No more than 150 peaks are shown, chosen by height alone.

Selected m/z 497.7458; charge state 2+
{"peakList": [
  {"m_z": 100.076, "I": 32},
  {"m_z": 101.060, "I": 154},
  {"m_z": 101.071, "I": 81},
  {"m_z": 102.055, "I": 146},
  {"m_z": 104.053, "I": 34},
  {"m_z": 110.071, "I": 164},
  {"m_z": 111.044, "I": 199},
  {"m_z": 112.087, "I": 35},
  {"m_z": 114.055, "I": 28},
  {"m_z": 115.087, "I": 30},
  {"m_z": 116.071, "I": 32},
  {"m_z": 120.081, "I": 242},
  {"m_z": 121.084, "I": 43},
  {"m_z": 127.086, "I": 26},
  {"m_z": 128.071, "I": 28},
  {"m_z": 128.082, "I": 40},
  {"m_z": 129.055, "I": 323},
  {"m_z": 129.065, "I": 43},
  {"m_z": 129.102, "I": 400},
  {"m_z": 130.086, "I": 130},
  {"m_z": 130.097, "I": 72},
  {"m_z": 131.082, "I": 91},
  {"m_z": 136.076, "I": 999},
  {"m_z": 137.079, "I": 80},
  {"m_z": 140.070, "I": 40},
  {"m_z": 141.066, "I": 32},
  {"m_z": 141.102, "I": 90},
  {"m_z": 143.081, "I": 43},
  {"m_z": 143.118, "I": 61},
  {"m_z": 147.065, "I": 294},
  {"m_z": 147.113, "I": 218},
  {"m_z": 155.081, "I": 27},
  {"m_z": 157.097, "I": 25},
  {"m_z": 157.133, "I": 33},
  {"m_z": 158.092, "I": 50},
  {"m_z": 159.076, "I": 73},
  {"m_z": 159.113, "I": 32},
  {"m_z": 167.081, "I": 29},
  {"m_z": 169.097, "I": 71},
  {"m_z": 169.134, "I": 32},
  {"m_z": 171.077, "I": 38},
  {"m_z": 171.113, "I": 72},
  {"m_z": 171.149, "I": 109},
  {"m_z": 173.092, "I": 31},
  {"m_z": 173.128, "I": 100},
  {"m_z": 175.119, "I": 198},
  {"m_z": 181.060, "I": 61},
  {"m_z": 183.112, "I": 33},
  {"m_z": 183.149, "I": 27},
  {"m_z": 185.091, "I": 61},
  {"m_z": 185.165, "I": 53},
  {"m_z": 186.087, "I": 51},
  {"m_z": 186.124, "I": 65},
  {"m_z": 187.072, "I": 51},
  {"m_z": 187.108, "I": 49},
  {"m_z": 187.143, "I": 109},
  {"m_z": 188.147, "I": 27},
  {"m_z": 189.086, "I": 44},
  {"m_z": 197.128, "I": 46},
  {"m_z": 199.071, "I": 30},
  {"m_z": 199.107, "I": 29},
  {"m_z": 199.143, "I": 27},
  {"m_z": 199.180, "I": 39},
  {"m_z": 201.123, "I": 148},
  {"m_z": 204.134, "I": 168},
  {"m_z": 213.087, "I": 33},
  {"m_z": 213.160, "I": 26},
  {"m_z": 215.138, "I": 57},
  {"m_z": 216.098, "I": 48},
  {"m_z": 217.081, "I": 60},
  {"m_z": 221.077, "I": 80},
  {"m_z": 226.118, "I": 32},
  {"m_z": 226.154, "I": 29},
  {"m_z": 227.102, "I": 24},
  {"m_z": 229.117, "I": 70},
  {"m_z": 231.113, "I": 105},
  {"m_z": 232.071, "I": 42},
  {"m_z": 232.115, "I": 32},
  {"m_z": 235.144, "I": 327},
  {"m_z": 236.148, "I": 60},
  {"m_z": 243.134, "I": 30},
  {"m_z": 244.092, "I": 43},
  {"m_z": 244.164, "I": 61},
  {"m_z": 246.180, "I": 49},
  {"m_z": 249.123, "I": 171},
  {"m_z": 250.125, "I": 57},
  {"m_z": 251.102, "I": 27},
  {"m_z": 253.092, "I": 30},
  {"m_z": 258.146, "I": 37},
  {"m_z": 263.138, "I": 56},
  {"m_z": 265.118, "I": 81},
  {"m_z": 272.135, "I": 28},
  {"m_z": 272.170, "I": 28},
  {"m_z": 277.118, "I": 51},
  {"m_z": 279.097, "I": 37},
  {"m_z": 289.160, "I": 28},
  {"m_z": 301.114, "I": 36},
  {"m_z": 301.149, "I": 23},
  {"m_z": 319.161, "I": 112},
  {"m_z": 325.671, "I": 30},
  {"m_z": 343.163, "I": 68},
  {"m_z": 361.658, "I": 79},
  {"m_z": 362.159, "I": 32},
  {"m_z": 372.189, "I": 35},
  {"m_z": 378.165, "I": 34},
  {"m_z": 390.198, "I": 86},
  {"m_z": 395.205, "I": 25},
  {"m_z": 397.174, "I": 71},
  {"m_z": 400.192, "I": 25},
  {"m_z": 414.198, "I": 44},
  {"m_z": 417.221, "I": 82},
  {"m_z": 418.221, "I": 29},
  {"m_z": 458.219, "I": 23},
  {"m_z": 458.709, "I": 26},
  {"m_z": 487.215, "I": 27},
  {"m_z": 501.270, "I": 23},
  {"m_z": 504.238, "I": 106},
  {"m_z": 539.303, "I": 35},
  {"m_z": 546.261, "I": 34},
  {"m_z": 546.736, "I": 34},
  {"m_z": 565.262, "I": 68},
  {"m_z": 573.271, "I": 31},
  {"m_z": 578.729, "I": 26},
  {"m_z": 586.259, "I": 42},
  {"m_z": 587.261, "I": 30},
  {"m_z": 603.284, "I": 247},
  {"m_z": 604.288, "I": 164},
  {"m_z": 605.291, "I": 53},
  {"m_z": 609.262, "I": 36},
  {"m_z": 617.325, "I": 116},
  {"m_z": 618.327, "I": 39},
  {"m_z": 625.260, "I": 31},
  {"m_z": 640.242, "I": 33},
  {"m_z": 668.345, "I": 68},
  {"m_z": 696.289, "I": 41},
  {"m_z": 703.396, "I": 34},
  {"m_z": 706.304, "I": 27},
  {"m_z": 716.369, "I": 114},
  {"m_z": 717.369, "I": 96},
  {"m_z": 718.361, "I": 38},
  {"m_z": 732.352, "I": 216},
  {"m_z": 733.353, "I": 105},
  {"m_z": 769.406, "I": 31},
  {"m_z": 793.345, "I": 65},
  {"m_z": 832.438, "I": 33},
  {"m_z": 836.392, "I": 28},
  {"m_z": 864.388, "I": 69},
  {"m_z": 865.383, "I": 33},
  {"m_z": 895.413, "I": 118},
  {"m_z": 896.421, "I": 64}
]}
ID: VYDLNADGK
Confidence in the match: 99%
Lower-ranked matches: nothing close
Modified residues: none | Theoretical neutral mass: 993.4767 Da | Precursor error: +0.3 ppm | Bonds covered: 8 of 8 | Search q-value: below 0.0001 | Source protein: LD47540p (l(2)k09848, Q7K4B2) | Order not fixed by the main ion series: none
Annotated peaks:
y1-H2O 129.102
y1-NH3 130.086
Y immonium 136.076
Y immonium iso1 137.079
y1 147.113
y2-H2O 186.124
y2-NH3 187.108
y2 204.134
a2 235.144
a2 iso1 236.148
internal-ADG 244.092
b2 263.138
internal-NAD 301.114
y3-H2O 301.149
y3 319.161
internal-DLN 343.163
y4-H2O 372.189
b3 378.165
y4 390.198
internal-DLNA 414.198
y5-NH3 487.215
y5 504.238
y6 617.325
y6 iso1 618.327
y7 732.352
y7 iso1 733.353
y8 895.413
y8 iso1 896.421

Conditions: The sample is from Drosophila melanogaster. Proteins were digested with trypsin. Which instrument and fragmentation? Q Exactive and HCD.